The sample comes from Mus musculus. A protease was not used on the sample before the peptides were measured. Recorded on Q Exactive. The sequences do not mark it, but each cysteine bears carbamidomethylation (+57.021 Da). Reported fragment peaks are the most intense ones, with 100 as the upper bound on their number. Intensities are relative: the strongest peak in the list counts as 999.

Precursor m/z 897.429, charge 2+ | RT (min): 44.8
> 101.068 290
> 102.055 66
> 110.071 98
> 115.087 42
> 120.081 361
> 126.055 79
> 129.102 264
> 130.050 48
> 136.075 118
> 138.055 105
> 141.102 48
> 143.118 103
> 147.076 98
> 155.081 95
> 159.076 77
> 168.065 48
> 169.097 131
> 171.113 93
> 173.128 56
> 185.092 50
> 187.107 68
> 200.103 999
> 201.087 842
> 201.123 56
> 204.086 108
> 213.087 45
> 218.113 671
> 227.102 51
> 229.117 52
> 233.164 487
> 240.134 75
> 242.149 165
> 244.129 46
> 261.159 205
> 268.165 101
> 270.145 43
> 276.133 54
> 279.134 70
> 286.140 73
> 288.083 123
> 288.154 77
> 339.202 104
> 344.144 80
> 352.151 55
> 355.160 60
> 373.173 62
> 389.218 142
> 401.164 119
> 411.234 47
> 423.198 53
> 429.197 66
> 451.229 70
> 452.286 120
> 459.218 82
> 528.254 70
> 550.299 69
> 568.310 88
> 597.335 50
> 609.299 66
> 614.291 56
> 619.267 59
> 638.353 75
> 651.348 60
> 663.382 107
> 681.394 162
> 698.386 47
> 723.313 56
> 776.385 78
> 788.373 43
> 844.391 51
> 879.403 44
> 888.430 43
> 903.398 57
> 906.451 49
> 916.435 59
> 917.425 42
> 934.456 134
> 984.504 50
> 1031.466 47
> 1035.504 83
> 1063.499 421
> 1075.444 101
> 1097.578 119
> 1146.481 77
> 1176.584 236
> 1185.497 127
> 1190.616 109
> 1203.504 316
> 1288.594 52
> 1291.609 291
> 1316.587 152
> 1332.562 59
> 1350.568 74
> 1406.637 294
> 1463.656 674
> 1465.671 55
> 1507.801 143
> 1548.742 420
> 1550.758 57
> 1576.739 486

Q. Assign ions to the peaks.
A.
218.113: y2
261.159: b2
389.218: b3
776.385: b6
934.456: b8
1063.499: b9
1176.584: b10
1291.609: b11
1406.637: b12
1463.656: b13
1576.739: b14
200.103: y2-H2O
201.087: y2-NH3
1316.587: y12-H2O
917.425: b8-NH3
459.218: b8-NH3++
844.391: b15-NH3++
233.164: a2
1035.504: a9
1548.742: a14
888.430: parent-H2O++
143.118: int(GI-CO)
159.076: int(GT)
171.113: int(GI)
201.123: int(LD-CO)
229.117: int(LD)
242.149: int(IQ)
286.140: int(DGI)
288.083: int(DDG)
344.144: int(LDD)
401.164: int(LDDG)
102.055: E immonium
120.081: F immonium

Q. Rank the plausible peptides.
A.
1. FIQACRGTELDDGIQA, probability 99%

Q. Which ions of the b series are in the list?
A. b2, b3, b6, b8, b9, b10, b11, b12, b13 and b14.

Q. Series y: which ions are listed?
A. y2.